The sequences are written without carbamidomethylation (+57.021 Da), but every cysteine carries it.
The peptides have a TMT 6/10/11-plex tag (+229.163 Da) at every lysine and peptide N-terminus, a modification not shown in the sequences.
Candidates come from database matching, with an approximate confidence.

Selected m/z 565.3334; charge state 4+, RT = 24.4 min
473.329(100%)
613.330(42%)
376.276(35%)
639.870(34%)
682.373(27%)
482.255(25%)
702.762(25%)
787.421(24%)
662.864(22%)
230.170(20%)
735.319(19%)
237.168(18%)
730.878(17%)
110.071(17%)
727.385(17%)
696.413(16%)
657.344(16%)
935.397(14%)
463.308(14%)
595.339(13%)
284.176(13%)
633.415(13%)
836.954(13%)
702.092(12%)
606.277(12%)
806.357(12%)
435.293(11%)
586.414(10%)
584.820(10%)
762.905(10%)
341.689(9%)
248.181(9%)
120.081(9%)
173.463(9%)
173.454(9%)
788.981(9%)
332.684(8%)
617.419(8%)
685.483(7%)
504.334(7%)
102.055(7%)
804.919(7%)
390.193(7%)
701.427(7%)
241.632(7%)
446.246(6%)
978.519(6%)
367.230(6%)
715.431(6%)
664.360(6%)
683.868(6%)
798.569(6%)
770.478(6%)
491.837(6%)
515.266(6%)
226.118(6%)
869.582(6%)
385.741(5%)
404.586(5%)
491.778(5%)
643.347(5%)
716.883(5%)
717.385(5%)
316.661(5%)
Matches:
* HDISPQAPTHFLVIPK 99%
PTMs: only the fixed ones; Formula: C100[13C]8H170N24[15N]2O26; Monoisotopic mass: 2257.2989 Da; Error: +2.5 ppm; Explained intensity: 48%; Backbone bonds with an ion: 11 of 15; Source protein: Adenosine 5'-monophosphoramidase HINT1 (HINT1, P49773); Protein positions: 42-57; Organism: Homo sapiens; Neutral mass: 2257.304 Da; Specificity: one end was not made by the enzyme
Marked peaks:
473.329(100%) y2
613.330(42%) ?
376.276(35%) y1
639.870(34%) ?
682.373(27%) b4
482.255(25%) b2
702.762(25%) ?
787.421(24%) b12++
662.864(22%) ?
230.170(20%) cleaved tag
735.319(19%) ?
237.168(18%) y2++
730.878(17%) b11++
110.071(17%) imm H
727.385(17%) ?
696.413(16%) ?
657.344(16%) b10++
935.397(14%) ?
463.308(14%) ?
595.339(13%) b3
284.176(13%) ?
633.415(13%) ?
836.954(13%) b13++
702.092(12%) ?
606.277(12%) ?
806.357(12%) ?
435.293(11%) ?
586.414(10%) y3
584.820(10%) ?
762.905(10%) ?
341.689(9%) b4++
248.181(9%) ?
120.081(9%) imm F
173.463(9%) ?
173.454(9%) ?
788.981(9%) y12++
332.684(8%) b4-H2O++
617.419(8%) ?
685.483(7%) y4
504.334(7%) ?
102.055(7%) ?
804.919(7%) ?
390.193(7%) ?
701.427(7%) ?
241.632(7%) b2++
446.246(6%) ?
978.519(6%) b7
367.230(6%) b1
715.431(6%) ?
664.360(6%) b4-H2O
683.868(6%) ?
798.569(6%) y5
770.478(6%) ?
491.837(6%) ?
515.266(6%) ?
226.118(6%) int PQ
869.582(6%) ?
385.741(5%) ?
404.586(5%) ?
491.778(5%) ?
643.347(5%) ?
716.883(5%) ?
717.385(5%) ?
316.661(5%) ?

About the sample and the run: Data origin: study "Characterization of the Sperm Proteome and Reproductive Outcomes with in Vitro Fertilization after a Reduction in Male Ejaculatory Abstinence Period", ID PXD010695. Sample species: Homo sapiens. Sample details: material: sperm from semen; clinical group: normal. Proteins were digested with trypsin. MS/MS on Orbitrap Fusion, fragmentation by HCD.